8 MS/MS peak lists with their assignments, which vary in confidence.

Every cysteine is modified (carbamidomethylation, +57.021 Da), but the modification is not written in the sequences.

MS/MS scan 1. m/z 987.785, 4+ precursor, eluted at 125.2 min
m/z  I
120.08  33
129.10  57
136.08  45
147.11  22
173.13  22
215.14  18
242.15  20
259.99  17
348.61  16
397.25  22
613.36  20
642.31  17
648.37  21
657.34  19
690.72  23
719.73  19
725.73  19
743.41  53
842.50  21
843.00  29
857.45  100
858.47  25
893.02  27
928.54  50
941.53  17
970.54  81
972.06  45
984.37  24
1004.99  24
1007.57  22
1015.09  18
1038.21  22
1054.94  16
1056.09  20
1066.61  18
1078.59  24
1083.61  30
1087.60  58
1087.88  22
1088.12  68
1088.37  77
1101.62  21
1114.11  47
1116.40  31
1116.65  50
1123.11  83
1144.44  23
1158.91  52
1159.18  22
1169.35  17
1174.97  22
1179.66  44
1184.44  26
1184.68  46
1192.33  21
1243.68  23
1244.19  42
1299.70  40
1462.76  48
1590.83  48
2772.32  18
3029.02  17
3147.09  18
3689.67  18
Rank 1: KLLEEQGIFLRASVVTASSGSALQYDTLISLMEHLK
Confidence: 99%
Molecular formula: C176H291N45O55S; Share of listed intensity explained: 56%; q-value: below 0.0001
Marked peaks: 120.08: imm F, 129.10: y1-H2O, 136.08: imm Y, 147.11: y1, 215.14: int TL, 242.15: int LQ, 397.25: y3, 613.36: b5, 648.37: b18³⁺, 657.34: y5, 743.41: b13²⁺, 842.50: b15²⁺, 843.00: b15²⁺ 13C, 857.45: y7, 893.02: b16²⁺, 928.54: b17²⁺, 970.54: y8, 972.06: b18²⁺, 1078.59: b21-H2O²⁺, 1083.61: y9, 1087.60: b21²⁺, 1114.11: b22-H2O²⁺, 1123.11: b22²⁺, 1179.66: b23²⁺, 1184.68: y10, 1243.68: b24²⁺, 1299.70: y11, 1462.76: y12, 1590.83: y13

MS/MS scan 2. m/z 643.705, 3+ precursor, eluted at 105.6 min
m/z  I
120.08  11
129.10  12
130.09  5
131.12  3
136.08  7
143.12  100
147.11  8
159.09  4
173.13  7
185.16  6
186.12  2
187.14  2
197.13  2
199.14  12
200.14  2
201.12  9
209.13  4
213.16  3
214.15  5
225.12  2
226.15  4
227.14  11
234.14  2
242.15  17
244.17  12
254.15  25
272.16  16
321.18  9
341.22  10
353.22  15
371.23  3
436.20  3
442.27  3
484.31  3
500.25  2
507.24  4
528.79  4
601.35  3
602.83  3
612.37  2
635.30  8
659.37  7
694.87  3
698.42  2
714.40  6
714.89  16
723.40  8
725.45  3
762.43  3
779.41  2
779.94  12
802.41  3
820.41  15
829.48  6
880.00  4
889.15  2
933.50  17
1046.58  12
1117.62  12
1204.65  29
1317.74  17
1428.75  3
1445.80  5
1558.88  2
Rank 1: KEILQIM[Oxidation]NKTISK[GG]PR
Confidence: 55%
Competing matches: KEILQIM[Oxidation]NK[GG]TISKPR (confidence 5%)
Same sequence; the site is what is uncertain.
Marked peaks for the leading candidate: 234.14: b4-NH3²⁺, 353.22: b3-H2O, 371.23: b3, 484.31: b4, 601.35: y4, 602.83: y9²⁺, 612.37: b5, 659.37: y10²⁺, 714.40: y11-H2O²⁺, 714.89: y11-NH3²⁺, 723.40: y11²⁺, 725.45: b6, 779.94: y12²⁺, 829.48: b13²⁺, 1204.65: y9, 1317.74: y10, 1445.80: y11, 1558.88: y12

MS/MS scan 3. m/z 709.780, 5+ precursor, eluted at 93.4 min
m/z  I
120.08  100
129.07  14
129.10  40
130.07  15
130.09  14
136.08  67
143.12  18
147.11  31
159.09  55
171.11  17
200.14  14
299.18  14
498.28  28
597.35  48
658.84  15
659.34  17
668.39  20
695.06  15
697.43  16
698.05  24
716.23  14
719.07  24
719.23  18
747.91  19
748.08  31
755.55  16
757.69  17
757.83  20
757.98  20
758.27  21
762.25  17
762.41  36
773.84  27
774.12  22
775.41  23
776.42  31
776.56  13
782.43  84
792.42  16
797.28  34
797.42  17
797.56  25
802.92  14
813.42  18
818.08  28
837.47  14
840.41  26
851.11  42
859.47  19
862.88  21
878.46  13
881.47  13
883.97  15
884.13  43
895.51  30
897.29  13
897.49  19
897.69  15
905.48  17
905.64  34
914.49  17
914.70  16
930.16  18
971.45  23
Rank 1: RNINVANIVVENIRPNPTVDWNNATDRLQAK
Confidence: 90%
Molecular formula: C152H250N50O48; Share of listed intensity explained: 34%; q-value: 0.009
Marked peaks: 129.10: y1-H2O, 130.09: y1-NH3, 147.11: y1, 159.09: imm W, 200.14: y2-H2O, 299.18: b5²⁺, 498.28: b4, 597.35: b5, 658.84: y11²⁺, 659.34: y11²⁺ 13C, 668.39: b6, 782.43: b7, 818.08: y21³⁺, 851.11: y22³⁺, 884.13: y23³⁺, 895.51: b8, 905.48: b24³⁺

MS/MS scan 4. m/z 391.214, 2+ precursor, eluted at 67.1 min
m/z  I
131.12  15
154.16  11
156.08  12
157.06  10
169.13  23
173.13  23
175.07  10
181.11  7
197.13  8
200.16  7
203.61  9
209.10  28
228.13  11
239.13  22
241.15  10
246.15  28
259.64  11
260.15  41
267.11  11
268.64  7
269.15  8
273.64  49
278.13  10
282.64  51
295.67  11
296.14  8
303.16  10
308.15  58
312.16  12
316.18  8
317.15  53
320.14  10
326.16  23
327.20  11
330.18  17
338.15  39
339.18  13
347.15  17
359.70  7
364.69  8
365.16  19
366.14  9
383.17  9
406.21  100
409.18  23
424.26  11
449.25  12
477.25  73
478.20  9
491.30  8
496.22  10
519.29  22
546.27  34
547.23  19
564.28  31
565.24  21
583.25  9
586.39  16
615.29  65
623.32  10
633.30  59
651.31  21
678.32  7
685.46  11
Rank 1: unknown

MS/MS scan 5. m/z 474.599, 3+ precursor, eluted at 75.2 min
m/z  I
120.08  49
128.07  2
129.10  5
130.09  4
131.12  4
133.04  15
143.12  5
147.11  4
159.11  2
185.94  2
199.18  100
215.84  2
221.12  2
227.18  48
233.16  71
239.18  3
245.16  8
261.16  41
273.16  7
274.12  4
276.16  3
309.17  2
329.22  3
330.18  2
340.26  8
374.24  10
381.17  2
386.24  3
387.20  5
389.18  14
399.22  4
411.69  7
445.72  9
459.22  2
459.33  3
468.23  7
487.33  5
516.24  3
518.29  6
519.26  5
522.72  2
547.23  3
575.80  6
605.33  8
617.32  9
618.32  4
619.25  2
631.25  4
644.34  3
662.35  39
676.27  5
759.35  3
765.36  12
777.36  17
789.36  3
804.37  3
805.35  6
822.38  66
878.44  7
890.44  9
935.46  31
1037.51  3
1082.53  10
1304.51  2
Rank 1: LLLFICGSK[GG]EK
Confidence: 99%
Molecular formula: C64H108N16O18S; Share of listed intensity explained: 77%; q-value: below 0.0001
Marked peaks: 120.08: imm F, 129.10: y1-H2O, 130.09: y1-NH3, 133.04: imm C(cam), 147.11: y1, 199.18: a2, 227.18: b2, 233.16: int LF-CO, 261.16: int LF, 274.12: int IC, 276.16: y2, 340.26: b3, 374.24: int LLF, 387.20: int GSK[GG], 411.69: y6²⁺, 459.22: int SK[GG]E, 459.33: a4, 468.23: y7²⁺, 487.33: b4, 516.24: int GSK[GG]E, 518.29: y3, 547.23: int CGSK[GG], 605.33: y4, 644.34: y5-H2O, 662.35: y5, 804.37: y6-H2O, 805.35: y6-NH3, 822.38: y6, 935.46: y7, 1082.53: y8

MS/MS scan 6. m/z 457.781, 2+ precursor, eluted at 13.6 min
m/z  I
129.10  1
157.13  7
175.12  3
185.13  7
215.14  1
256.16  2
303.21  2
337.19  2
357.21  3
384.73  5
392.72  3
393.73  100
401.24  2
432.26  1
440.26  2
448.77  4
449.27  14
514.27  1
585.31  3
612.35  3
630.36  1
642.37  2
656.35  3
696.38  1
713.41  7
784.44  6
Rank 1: ALAARERK
Confidence: 85%
Molecular formula: C38H71N15O11; Share of listed intensity explained: 31%; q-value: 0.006
Marked peaks: 129.10: y1-H2O, 157.13: a2, 185.13: b2, 256.16: b3, 303.21: y2, 357.21: y6-NH3²⁺, 384.73: b7²⁺, 432.26: y3, 448.77: precursor-H2O²⁺, 449.27: precursor-NH3²⁺, 612.35: b6, 642.37: y5-NH3, 713.41: y6-NH3

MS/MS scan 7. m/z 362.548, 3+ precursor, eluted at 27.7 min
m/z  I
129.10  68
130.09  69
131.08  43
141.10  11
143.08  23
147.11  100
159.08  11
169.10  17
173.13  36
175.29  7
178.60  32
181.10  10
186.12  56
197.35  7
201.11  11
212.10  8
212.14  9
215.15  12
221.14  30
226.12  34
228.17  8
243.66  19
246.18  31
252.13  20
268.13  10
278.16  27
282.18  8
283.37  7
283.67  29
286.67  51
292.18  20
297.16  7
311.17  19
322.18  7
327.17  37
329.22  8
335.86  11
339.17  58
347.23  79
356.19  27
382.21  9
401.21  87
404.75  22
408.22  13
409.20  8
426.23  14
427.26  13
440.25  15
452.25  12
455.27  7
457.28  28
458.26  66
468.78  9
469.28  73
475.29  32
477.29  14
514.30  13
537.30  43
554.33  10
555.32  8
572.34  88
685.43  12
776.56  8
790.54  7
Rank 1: SAK[GG]LPQTVK
Confidence: 98%
Molecular formula: C47H84N14O15; Share of listed intensity explained: 56%; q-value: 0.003
Marked peaks: 129.10: y1-H2O, 130.09: y1-NH3, 131.08: a2, 147.11: y1, 159.08: b2, 201.11: b3²⁺, 226.12: int PQ, 228.17: y2-H2O, 246.18: y2, 278.16: y5-NH3²⁺, 286.67: y5²⁺, 327.17: int PQT, 329.22: y3-H2O, 347.23: y3, 401.21: b3, 426.23: int PQTV, 440.25: int LPQT, 457.28: y4-H2O, 458.26: y4-NH3, 475.29: y4, 514.30: b4, 554.33: y5-H2O, 555.32: y5-NH3, 572.34: y5, 685.43: y6

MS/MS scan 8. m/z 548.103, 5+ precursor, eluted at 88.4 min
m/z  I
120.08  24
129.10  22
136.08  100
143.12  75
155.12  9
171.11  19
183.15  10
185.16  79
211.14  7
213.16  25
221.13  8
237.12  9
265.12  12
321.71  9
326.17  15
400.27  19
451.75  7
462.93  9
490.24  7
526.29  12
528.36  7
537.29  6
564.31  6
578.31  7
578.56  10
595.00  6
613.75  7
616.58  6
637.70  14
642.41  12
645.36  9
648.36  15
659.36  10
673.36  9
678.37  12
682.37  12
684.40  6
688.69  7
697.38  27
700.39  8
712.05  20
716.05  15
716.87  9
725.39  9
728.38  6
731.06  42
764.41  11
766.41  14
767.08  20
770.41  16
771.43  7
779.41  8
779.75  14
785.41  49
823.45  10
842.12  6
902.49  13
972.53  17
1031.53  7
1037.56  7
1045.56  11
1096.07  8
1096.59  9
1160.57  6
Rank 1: VLGIYTFTK[GG]RVALEEMENKPRK
Confidence: 99%
Molecular formula: C122H202N34O35S; Share of listed intensity explained: 61%; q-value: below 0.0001
Marked peaks: 120.08: imm F, 129.10: y1-H2O, 136.08: imm Y, 143.12: int LG-CO, 171.11: int LG, 185.16: a2, 213.16: b2, 237.12: int YT-CO, 265.12: int YT, 321.71: y5²⁺, 400.27: y3, 451.75: y7²⁺, 528.36: y4, 642.41: y5, 648.36: y15³⁺, 697.38: y16³⁺, 731.06: y17³⁺, 779.75: b19³⁺, 785.41: y18³⁺, 842.12: y20³⁺, 902.49: y7, 1031.53: y8, 1045.56: y16²⁺, 1096.07: y17²⁺, 1160.57: y9

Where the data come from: The protein sample was treated with trypsin for digestion. The instrument was Orbitrap Exploris 480, and the fragmentation method was HCD.